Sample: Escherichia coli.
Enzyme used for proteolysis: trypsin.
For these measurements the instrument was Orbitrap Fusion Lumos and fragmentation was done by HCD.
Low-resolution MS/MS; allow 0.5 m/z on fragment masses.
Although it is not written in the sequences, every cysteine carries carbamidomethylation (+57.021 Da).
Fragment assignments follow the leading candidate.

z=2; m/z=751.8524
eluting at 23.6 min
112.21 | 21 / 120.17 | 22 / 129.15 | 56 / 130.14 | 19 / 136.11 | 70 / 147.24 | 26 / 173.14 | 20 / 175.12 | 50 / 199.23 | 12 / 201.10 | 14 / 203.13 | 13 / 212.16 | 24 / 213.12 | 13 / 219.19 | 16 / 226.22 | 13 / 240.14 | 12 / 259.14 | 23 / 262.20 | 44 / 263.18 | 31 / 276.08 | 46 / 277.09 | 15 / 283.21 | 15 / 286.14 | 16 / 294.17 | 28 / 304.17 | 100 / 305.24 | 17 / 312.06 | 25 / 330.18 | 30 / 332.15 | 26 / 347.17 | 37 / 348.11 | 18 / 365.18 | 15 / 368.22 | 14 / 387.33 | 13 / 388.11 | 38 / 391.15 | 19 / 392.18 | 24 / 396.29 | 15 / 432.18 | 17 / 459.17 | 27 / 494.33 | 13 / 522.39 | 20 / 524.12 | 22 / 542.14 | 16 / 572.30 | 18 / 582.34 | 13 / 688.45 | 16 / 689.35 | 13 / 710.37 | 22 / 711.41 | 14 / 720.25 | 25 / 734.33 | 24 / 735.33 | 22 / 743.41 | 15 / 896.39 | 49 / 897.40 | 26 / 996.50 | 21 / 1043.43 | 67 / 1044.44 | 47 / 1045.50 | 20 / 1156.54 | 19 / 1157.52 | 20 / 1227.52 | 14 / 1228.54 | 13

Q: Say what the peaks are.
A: 175.12 (y1) | 304.17 (y2) | 582.34 (y4) | 710.37 (y5) | 896.39 (y7) | 1043.43 (y8) | 522.39 (y8(2+)) | 1156.54 (y9) | 1227.52 (y10) | 129.15 (b2) | 276.08 (b3) | 347.17 (b4) | 286.14 (y2-18) | 432.18 (a5) | 120.17 (imm. F) | 136.11 (imm. Y) | 897.40 (y7 isotope) | 1044.44 (y8 isotope) | 1228.54 (y10 isotope)

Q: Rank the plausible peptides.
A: GAM[+15.9949]ALFGEKYDER (99%)

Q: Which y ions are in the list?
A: y1, y2, y4, y5, y7, y8, y9 and y10.

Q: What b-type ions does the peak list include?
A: b2, b3 and b4.

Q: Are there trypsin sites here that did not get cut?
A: 1, on the C-terminal side of K9.

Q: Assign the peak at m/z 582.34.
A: You are looking at y4 at m/z 582.34, which corresponds to the last 4 residues (YDER), charge 1+.